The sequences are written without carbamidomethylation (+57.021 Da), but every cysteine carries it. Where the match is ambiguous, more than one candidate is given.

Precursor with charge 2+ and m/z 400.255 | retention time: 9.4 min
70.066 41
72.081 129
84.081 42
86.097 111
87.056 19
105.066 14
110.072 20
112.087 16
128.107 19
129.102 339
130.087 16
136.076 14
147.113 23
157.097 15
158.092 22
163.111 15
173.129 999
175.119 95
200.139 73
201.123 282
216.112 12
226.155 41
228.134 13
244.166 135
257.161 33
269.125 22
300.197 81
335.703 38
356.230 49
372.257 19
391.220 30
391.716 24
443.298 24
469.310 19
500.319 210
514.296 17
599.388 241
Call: SIVGAKPK
P(correct): 99%
Other possibilities: n/a
Modifications: none
Monoisotopic mass: 798.4963 Da
Cleavages seen: 6 of 7
Source protein: Thioredoxin (trxA, Q0RAP5)
Protein positions: 89-96
Organism: Frankia alni
Measured neutral mass: 798.495 Da
Order taken from the database: S1-I2
Annotation: 70.066: imm P, 72.081: imm V, 84.081: imm K-NH3, 86.097: imm L/I, 129.102: y1-H2O, 130.087: y1-NH3, 147.113: y1, 157.097: int(VG), 173.129: a2, 200.139: int(AK), 201.123: b2, 226.155: y2-H2O, 228.134: int(VGA), 244.166: y2, 257.161: int(GAK), 356.230: int(VGAK), 372.257: y3, 443.298: y4, 500.319: y5, 599.388: y6

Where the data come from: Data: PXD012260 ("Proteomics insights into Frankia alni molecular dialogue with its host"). Species of origin: Frankia alni ACN14a. Experimental condition: strain: ACN14a. Peptides were produced with trypsin as the protease. Instrument: Q Exactive.